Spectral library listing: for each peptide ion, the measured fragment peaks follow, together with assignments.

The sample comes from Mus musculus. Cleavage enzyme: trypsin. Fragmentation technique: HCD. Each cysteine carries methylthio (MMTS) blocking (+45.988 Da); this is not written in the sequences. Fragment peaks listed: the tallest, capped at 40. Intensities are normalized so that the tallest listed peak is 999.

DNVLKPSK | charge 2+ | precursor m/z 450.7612
70.066 136 immonium P
72.081 176 immonium V
84.081 843 immonium K-NH3
86.097 698 immonium L/I
88.040 181 a1
101.071 116
101.108 102 immonium K
102.055 85
110.072 264
129.102 999 y1-H2O
130.086 171 y1-NH3
147.113 277 y1
175.119 97
185.056 107
202.082 101 a2
207.449 142
207.461 206
209.140 100
230.077 764 b2
237.134 102
240.134 161
303.291 103
320.687 105
329.145 205 b3
329.200 256
331.198 641 y3
416.263 91
429.236 92
436.204 157
441.760 137 prec-H2O^2
442.256 89
459.293 173 y4
531.288 92
531.491 109
551.231 295
572.382 284 y5
643.389 422
664.322 126
671.444 123 y6
771.448 189
Probability: 0.99

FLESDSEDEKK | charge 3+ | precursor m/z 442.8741
102.055 143 immonium E
110.072 89
120.081 999 immonium F
129.102 349 y1-H2O
130.086 108 y1-NH3
136.076 226
147.113 145 y1
171.076 66
175.119 99
199.071 92
207.113 157
207.752 84
207.764 182
215.139 143 int. LE-CO
233.165 431 a2
235.107 60
243.133 75 int. LE
244.165 55
261.159 86 b2
275.208 83 y2
303.296 115
328.175 122
368.180 107 y6^2
381.199 82
404.249 52 y3
404.877 125
425.693 55 y7^2
458.720 51
469.210 80 y8^2
515.719 55
519.278 96 y4
524.725 314 y9-H2O^2
533.731 82 y9^2
590.272 59 y10^2
650.325 68
651.276 92
668.390 47
735.353 88 y6
850.379 68 y7
937.412 160 y8
Probability: 0.99

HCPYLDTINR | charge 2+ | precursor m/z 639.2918
147.113 24
159.113 42
166.043 28
173.092 21
175.119 38 y1
178.225 32
180.102 34
187.108 16
194.038 27
207.087 18
211.065 247
217.082 23 int. DT
233.128 17 int. PY-CO
235.155 20
239.060 37
259.068 150 a2
261.126 29 int. PY
261.155 23
287.063 585 b2
289.059 34
455.261 113
496.265 36 y8^2
497.262 23
503.294 109 y4
618.320 46 y5
731.405 51 y6
762.432 16
771.410 20
790.446 20
860.486 18
861.487 33
881.384 17
894.469 49 y7
928.430 19
974.494 28 y8-NH3
991.520 999 y8
994.513 32
1015.494 27
1017.578 30
1140.516 167 y9
Probability: 0.99

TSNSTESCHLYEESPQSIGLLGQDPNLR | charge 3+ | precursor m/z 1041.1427
175.118 68 y1
178.229 92
198.123 43 int. PQ-CO
202.082 19 int. SN
226.118 205 int. PQ
295.140 209 int. SPQ-H2O
313.151 103 int. SPQ
325.187 21 int. PNL
339.202 41
346.126 19 int. EES
382.171 21
408.224 47
465.245 20
482.271 62 y4-NH3
499.299 999 y4
614.326 77 y5
742.388 74 y6
782.376 19 y7-NH3
799.405 682 y7
908.322 23
912.489 395 y8
993.337 121 b9
1025.574 135 y9
1031.413 22
1078.425 22 a10
1082.595 696 y10
1088.421 20 b10-H2O
1106.420 140 b10
1160.556 23
1195.682 114 y11
1222.566 22
1269.482 131 b11
1282.714 152 y12
1398.528 120 b12
1507.820 49 y14
1527.574 123 b13
1586.609 20 a14
1596.594 164 b14-H2O
1614.601 244 b14
1908.751 20 b17-H2O
Probability: 0.99